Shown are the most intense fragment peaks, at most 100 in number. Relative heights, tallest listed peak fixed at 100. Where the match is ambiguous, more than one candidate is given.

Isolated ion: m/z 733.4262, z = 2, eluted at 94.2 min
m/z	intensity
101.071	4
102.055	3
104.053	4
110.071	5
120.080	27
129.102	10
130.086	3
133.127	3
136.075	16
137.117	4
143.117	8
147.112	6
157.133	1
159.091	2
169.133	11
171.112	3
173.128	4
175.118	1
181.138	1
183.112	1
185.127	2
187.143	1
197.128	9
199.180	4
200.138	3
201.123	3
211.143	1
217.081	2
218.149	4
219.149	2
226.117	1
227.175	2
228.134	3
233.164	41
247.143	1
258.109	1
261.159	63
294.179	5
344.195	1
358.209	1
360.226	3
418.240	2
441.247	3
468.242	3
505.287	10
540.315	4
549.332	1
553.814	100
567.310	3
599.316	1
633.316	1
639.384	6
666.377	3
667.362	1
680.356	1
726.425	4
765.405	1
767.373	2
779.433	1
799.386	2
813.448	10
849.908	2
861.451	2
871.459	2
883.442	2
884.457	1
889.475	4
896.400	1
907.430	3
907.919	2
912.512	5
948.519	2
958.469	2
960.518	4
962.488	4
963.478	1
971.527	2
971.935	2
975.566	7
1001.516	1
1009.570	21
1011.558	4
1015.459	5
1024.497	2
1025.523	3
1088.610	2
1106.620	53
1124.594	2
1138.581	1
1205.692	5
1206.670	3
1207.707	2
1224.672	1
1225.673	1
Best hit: LFVPPVFVVSYAK, 0.99
Modifications: none; Elemental formula: C75H112N14O16; Calculated mass: 1464.8381 Da; Share of listed intensity explained: 74%; Bonds covered: 10 of 12; Source protein: Monocarboxylate transporter 4 (SLC16A3, O15427); Location: 242-254; Species: Homo sapiens
Fragment ions: 120.080 = F immonium, 129.102 = y1-H2O, 130.086 = y1-NH3, 136.075 = Y immonium, 147.112 = y1, 169.133 = internal VP-CO, 197.128 = internal VP, 200.138 = y2-H2O, 201.123 = y2-NH3, 218.149 = y2, 219.149 = internal FV-CO, 233.164 = a2, 247.143 = internal FV, 261.159 = b2, 294.179 = internal VPP, 344.195 = internal FVP, 360.226 = b3, 441.247 = internal FVPP, 468.242 = y4, 505.287 = y9++, 540.315 = internal PPVFV, 553.814 = y10++, 567.310 = y5, 639.384 = internal PPVFVV, 666.377 = y6, 813.448 = y7, 912.512 = y8, 1009.570 = y9, 1088.610 = y10-H2O, 1106.620 = y10, 1205.692 = y11

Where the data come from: The sample material stems from Homo sapiens. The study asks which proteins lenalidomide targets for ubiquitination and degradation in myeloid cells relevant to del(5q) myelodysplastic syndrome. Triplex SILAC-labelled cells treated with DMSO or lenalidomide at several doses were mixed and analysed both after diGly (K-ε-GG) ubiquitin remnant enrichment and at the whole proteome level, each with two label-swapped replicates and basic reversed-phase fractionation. Recorded for this sample: extract: whole proteome; method: triplex SILAC (light/medium/heavy), basic reversed-phase fractionation, Q Exactive; silac mix: light lenalidomide 1 uM, medium lenalidomide 10 uM, heavy DMSO; fraction: 14. Fragmentation | HCD.